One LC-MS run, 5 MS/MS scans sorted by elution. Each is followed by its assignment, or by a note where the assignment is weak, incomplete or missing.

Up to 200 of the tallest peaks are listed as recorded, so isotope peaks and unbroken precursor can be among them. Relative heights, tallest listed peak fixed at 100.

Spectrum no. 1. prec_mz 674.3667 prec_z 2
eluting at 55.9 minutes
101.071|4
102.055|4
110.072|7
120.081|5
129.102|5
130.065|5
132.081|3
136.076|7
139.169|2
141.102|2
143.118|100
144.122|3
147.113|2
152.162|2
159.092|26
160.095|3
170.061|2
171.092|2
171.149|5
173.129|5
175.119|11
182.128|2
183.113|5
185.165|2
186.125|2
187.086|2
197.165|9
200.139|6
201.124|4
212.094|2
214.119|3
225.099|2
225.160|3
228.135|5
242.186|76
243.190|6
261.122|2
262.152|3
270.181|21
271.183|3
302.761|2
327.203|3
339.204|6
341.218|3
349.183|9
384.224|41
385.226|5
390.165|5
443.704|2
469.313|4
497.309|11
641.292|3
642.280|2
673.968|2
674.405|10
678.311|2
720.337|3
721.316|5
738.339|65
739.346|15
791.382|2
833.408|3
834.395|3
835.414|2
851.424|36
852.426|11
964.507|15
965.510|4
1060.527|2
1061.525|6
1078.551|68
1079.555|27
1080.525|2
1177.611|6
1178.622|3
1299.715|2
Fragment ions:
  175.119 y(1) +R
  262.152 y(2) +S
  349.183 y(3) +S
  641.292 y(5) +YE
  738.339 y(6) +P
  851.424 y(7) +L
  964.507 y(8) +I
  1078.551 y(9) +N
  1177.611 y(10) +V
  270.181 b(2) +(cam)-LV
  384.224 b(3) +N
  497.309 b(4) +I
  720.337 y(6)-H2O
  721.316 y(6)-NH3
  833.408 y(7)-H2O
  834.395 y(7)-NH3
  1061.525 y(9)-NH3
  143.118 a(1)
  242.186 a(2)
  469.313 a(4)
  186.125 internal VN-CO
  200.139 internal NI-CO
  214.119 internal VN
  228.135 internal NI
  261.122 internal PY
  327.203 internal VNI
  341.218 internal NIL
  390.165 internal PYE
  102.055 imm. E
  136.076 imm. Y
  144.122 a(1) M+1
  243.190 a(2) M+1
  271.183 b(2) M+1
  385.226 b(3) M+1
  739.346 y(6) M+1
  852.426 y(7) M+1
  965.510 y(8) M+1
  1079.555 y(9) M+1
  1178.622 y(10) M+1
First choice: (cam)-LVNILPYESSR (prob. 85%)
Elemental formula: C60H98N16O19
Matched intensity: 81%
Observed mass: 1346.719 Da

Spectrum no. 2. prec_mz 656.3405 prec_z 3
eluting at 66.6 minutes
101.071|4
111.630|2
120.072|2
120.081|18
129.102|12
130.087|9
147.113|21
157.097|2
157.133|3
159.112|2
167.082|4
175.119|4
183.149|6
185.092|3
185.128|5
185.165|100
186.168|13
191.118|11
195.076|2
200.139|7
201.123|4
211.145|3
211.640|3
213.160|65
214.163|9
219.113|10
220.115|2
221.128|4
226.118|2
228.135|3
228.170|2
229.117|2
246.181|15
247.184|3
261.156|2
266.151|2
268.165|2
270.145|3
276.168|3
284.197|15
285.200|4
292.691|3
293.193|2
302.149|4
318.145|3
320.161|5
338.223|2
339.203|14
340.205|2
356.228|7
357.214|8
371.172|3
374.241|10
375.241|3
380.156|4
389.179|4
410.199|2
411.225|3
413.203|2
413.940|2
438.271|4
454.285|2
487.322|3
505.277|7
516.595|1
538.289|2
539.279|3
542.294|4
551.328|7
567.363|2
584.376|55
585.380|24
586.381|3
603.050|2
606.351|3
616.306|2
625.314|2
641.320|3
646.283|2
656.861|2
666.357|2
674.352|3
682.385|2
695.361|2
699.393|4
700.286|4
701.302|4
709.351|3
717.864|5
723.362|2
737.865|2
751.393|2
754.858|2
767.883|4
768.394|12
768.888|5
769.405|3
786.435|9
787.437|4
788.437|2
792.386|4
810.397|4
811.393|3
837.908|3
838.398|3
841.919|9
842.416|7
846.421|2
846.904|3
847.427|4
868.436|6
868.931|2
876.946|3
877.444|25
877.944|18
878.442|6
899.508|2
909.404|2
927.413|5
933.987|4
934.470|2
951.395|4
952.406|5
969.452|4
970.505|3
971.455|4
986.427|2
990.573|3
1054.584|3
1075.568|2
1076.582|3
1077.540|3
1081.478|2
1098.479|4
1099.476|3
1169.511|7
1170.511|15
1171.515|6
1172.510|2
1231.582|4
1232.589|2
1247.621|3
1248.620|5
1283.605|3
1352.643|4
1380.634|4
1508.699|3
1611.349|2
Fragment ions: none made
First choice: unknown
Observed mass: 1966.000 Da

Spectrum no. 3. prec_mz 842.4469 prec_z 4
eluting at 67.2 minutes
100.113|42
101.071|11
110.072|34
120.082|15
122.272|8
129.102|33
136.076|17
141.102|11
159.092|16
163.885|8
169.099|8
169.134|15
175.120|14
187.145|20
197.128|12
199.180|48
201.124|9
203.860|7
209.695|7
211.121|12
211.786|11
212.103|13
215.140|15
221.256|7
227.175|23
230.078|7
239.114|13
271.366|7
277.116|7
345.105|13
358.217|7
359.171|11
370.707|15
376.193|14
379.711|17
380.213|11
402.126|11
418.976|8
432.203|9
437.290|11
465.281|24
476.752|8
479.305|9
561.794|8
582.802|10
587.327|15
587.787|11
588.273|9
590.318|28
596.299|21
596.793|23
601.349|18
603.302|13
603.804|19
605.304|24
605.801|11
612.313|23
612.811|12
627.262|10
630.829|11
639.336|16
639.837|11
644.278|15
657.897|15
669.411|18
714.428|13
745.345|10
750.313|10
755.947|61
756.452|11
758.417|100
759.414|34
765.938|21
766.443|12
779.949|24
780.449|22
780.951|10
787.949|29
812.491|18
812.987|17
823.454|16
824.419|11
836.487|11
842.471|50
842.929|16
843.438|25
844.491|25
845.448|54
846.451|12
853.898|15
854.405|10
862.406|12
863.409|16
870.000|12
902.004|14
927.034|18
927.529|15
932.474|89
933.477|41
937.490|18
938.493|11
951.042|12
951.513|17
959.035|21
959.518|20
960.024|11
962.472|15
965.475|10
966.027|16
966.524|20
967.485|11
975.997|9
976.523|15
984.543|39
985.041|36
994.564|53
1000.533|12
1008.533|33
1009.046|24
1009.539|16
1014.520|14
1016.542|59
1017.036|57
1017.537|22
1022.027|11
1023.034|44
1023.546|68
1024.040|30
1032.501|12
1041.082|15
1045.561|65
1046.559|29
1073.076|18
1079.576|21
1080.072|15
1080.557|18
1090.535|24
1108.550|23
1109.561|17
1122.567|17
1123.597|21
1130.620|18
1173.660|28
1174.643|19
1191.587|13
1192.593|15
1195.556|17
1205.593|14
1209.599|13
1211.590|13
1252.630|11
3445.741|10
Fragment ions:
  175.120 y(1) +R
  376.193 y(3) +NS
  590.318 y(5) +TL
  758.417 y(7) +PA
  379.711 y(7)++
  845.448 y(8) +S
  932.474 y(9) +S
  1045.561 y(10) +L
  1173.660 y(11) +K
  587.327 y(11)++
  765.938 y(14)++ +MLI
  1023.034 y(18)++
  1079.576 y(19)++ +L
  227.175 b(2) +II
  465.281 b(4) +TH
  823.454 b(7) +PNF
  937.490 b(8) +N
  1108.550 b(10) +GN
  1209.599 b(11) +T
  605.304 b(11)++
  862.406 b(15)++
  359.171 y(3)-NH3
  370.707 y(7)-H2O++
  1014.520 y(18)-NH3++
  1090.535 b(10)-H2O
  1191.587 b(11)-H2O
  596.299 b(11)-H2O++
  596.793 b(11)-NH3++
  853.898 b(15)-NH3++
  1032.501 b(18)-NH3++
  199.180 a(2)
  437.290 a(4)
  1080.557 a(10)
  141.102 internal PA-CO
  169.099 internal PA
  187.145 internal IT-CO
  197.128 internal IT-H2O
  201.124 internal LS
  212.103 internal PN
  215.140 internal IT
  230.078 internal ND
  239.114 internal TH
  358.217 internal IML
  402.126 internal D(cam)ND
  644.278 internal PNFNGN
  110.072 imm. H
  120.082 imm. F
  380.213 y(7)++ M+1
  605.801 b(11)++ M+1
  759.414 y(7) M+1
  766.443 y(14)++ M+1
  846.451 y(8) M+1
  854.405 b(15)-NH3++ M+1
  933.477 y(9) M+1
  938.493 b(8) M+1
  1046.559 y(10) M+1
  1080.072 y(19)++ M+1
  1109.561 b(10) M+1
  1192.593 b(11)-H2O M+1
First choice: IITHPNFNGNTLD(cam)NDIMLIKLSSPATLNSR (prob. 20%) or IITHPNFNGNTLDND(cam)IMLIKLSSPATLNSR (prob. 20%)
The fragments leave the site open.
Observed mass: 3365.758 Da

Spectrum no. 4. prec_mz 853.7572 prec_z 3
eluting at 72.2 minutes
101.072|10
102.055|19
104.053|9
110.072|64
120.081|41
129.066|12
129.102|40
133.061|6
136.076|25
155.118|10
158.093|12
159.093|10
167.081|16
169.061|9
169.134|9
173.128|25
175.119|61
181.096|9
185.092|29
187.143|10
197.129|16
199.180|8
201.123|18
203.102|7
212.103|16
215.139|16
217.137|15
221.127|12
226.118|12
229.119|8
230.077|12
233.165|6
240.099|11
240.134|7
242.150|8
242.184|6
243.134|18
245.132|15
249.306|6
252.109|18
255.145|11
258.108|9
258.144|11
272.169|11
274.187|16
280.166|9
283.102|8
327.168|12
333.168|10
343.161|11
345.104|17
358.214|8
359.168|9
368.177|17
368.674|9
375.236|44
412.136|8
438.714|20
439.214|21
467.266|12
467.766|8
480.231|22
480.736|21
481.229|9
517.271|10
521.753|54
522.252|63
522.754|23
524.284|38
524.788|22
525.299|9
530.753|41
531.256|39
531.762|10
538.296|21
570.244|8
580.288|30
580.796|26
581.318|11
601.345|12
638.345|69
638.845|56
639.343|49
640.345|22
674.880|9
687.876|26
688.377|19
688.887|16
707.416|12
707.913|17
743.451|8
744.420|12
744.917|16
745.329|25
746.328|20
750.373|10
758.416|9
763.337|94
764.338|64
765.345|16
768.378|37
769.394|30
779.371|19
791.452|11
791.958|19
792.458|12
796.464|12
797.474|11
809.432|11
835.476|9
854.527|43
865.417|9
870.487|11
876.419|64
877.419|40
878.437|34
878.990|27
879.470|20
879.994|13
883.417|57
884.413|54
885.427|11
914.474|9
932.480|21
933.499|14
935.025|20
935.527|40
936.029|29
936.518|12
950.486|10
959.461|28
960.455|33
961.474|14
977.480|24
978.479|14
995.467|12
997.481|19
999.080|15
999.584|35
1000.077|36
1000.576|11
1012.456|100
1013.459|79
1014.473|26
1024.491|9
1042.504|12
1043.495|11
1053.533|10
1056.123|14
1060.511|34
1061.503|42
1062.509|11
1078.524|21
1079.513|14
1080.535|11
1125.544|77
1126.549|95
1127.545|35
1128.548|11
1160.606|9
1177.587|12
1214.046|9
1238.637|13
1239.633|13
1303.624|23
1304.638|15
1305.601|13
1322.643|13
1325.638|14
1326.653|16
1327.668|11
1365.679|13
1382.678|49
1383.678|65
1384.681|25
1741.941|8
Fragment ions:
  175.119 y(1) +R
  274.187 y(2) +V
  375.236 y(3) +T
  538.296 y(4) +Y
  768.378 y(6) +ET
  883.417 y(7) +D
  1012.456 y(8) +E
  1125.544 y(9) +L
  1238.637 y(10) +L
  1382.678 y(12) +GS
  252.109 b(2) +HN
  763.337 b(7)
  876.419 b(8) +L
  438.714 b(8)++
  977.480 b(9) +T
  1078.524 b(10) +T
  1177.587 b(11) +V
  158.093 y(1)-NH3
  358.214 y(3)-NH3
  750.373 y(6)-H2O
  865.417 y(7)-H2O
  333.168 b(3)-H2O
  745.329 b(7)-H2O
  959.461 b(9)-H2O
  960.455 b(9)-NH3
  480.231 b(9)-H2O++
  1060.511 b(10)-H2O
  1061.503 b(10)-NH3
  530.753 b(10)-H2O++
  580.288 b(11)-H2O++
  1303.624 b(13)-H2O
  173.128 internal SL-CO
  185.092 internal TT-H2O
  187.143 internal LT-CO
  197.129 internal LT-H2O
  201.123 internal SL
  203.102 internal TT
  215.139 internal LT
  240.134 internal TVG-H2O
  243.134 internal LE
  258.144 internal TVG
  102.055 imm. E
  110.072 imm. H
  136.076 imm. Y
  439.214 b(8)++ M+1
  480.736 b(9)-H2O++ M+1
  531.256 b(10)-H2O++ M+1
  531.762 b(10)-H2O++ M+2
  746.328 b(7)-H2O M+1
  764.338 b(7) M+1
  765.345 b(7) M+2
  877.419 b(8) M+1
  884.413 y(7) M+1
  978.479 b(9) M+1
  1013.459 y(8) M+1
  1062.509 b(10)-NH3 M+1
  1126.549 y(9) M+1
  1127.545 y(9) M+2
  1128.548 y(9) M+3
  1239.633 y(10) M+1
  1304.638 b(13)-H2O M+1
  1383.678 y(12) M+1
  1384.681 y(12) M+2
First choice: HNVD(-h2o)DSLLTTVGSLLEDETYTVR (prob. 40%) or HNVDD(-h2o)SLLTTVGSLLEDETYTVR (prob. 30%) or HNVDDS(-h2o)LLTTVGSLLEDETYTVR (prob. 15%)
The fragments leave the site open.
Observed mass: 2558.250 Da

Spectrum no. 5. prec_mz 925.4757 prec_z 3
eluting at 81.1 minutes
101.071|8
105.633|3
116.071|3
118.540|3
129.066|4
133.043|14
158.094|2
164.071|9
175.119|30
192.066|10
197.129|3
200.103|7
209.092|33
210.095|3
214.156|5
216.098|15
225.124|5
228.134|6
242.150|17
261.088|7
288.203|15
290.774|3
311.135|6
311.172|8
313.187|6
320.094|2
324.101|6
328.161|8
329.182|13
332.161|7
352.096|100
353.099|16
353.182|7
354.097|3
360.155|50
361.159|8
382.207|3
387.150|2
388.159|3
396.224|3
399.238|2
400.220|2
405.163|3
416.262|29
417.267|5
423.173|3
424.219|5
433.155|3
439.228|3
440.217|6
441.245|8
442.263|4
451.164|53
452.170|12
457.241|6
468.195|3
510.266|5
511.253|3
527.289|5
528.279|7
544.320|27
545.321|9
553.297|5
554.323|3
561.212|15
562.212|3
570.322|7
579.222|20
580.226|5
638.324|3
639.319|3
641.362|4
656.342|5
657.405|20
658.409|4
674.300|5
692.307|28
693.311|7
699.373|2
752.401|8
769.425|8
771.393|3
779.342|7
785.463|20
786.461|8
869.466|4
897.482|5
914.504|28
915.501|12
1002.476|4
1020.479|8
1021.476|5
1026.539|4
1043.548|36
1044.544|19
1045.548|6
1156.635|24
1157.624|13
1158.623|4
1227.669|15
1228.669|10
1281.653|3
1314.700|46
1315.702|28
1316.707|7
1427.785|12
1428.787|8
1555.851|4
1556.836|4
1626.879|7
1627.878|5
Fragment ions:
  175.119 y(1) +R
  288.203 y(2) +I
  416.262 y(3) +Q
  544.320 y(4) +Q
  657.405 y(5) +L
  785.463 y(6) +Q
  914.504 y(7) +E
  1043.548 y(8) +E
  1156.635 y(9) +L
  1227.669 y(10) +A
  1314.700 y(11) +S
  1427.785 y(12) +I
  1555.851 y(13) +Q
  1626.879 y(14) +A
  192.066 b(1) +(fo)-Y
  352.096 b(2) +C(cam)
  451.164 b(3) +V
  579.222 b(4) +Q
  692.307 b(5) +L
  779.342 b(6) +S
  1020.479 b(8) +QI
  158.094 y(1)-NH3
  399.238 y(3)-NH3
  527.289 y(4)-NH3
  897.482 y(7)-NH3
  769.425 y(13)-H2O++
  869.466 y(15)-NH3++
  433.155 b(3)-H2O
  561.212 b(4)-H2O
  674.300 b(5)-H2O
  1002.476 b(8)-H2O
  164.071 a(1)
  324.101 a(2)
  423.173 a(3)
  200.103 internal QA
  214.156 internal QL-CO
  216.098 internal SQ
  228.134 internal VQ
  242.150 internal QL
  311.172 internal QLS-H2O
  313.187 internal IQA
  328.161 internal QAQ
  329.182 internal QLS
  387.150 internal EEQ
  400.220 internal AQIS
  441.245 internal QIQA
  442.263 internal LSQI
  457.241 internal QLSQ
  101.071 imm. Q
  133.043 imm. C(cam)
  353.099 b(2) M+1
  417.267 y(3) M+1
  452.170 b(3) M+1
  545.321 y(4) M+1
  562.212 b(4)-H2O M+1
  580.226 b(4) M+1
  658.409 y(5) M+1
  693.311 b(5) M+1
  786.461 y(6) M+1
  915.501 y(7) M+1
  1021.476 b(8) M+1
  1044.544 y(8) M+1
  1045.548 y(8) M+2
  1228.669 y(10) M+1
  1315.702 y(11) M+1
  1316.707 y(11) M+2
  1428.787 y(12) M+1
  1627.878 y(14) M+1
First choice: (fo)-YC(cam)VQLSQIQAQISALEEQLQQIR (prob. 90%)
Elemental formula: C119H196N34O40S
Matched intensity: 78%
Protein match: Keratin, type I cytoskeletal 10 (KRT10, P13645)
Observed mass: 2773.405 Da

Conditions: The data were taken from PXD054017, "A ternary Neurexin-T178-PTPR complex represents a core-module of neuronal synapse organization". The study covers Mus musculus and Rattus norvegicus. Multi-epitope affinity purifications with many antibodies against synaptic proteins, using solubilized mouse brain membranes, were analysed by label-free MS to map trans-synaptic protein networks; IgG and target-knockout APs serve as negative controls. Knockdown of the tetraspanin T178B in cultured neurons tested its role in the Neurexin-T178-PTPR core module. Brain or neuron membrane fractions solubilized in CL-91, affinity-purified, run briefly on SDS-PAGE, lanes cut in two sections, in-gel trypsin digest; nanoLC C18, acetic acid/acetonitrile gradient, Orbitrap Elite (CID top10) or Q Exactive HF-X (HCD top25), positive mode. The sample: genotype: T178B knockdown (shRNA); treatment: affinity purification with anti-PTPRS; method: Q Exactive HF-X, HCD top25. For digestion, trypsin was used.